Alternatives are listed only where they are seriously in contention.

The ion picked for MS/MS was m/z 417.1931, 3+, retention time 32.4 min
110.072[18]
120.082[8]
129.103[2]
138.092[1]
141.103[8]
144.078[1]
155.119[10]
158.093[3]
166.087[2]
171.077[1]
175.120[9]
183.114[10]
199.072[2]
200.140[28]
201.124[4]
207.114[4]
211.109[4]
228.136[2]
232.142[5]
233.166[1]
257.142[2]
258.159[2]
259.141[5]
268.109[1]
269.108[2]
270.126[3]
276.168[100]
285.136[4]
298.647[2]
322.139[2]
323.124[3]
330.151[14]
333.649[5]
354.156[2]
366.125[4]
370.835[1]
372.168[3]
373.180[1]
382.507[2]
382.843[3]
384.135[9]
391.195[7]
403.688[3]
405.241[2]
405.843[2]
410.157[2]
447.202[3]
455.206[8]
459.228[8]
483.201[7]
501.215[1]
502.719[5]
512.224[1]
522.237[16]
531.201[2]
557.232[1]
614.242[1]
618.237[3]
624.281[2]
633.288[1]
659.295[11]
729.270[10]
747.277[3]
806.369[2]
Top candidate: NIQ(+0.98)SFHMDTR
Certainty: 90%
Also possible: N(+0.98)IQSFHMDTR (prob. 5%)
Calculated monoisotopic mass: 1248.5557 Da | Mass error: +1.4 ppm | Matched intensity: 67% | Backbone bonds with an ion: 8 of 9 | Species: Homo sapiens | Observed mass: 1248.557 Da
Peak annotations for the leading candidate: imm H = 110.072 | imm F = 120.082 | y1-NH3 = 158.093 | y1 = 175.120 | a2 = 200.140 | b2-NH3 = 211.109 | b2 = 228.136 | FH-CO internal = 257.142 | y2-H2O = 258.159 | y2-NH3 = 259.141 | HM internal = 269.108 | y2 = 276.168 | FH internal = 285.136 | y5(2+) = 330.151 | SFH-H2O internal = 354.156 | SFH internal = 372.168 | HMD internal = 384.135 | y3 = 391.195 | y6(2+) = 403.688 | y7(2+) = 447.202 | Q(+0.98)SFH internal = 501.215 | y8-H2O(2+) = 502.719 | y4 = 522.237 | FHMD internal = 531.201 | y5 = 659.295 | y6 = 806.369

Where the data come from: Sample organism: Homo sapiens. The digest was prepared with trypsin. The data were collected using HCD fragmentation.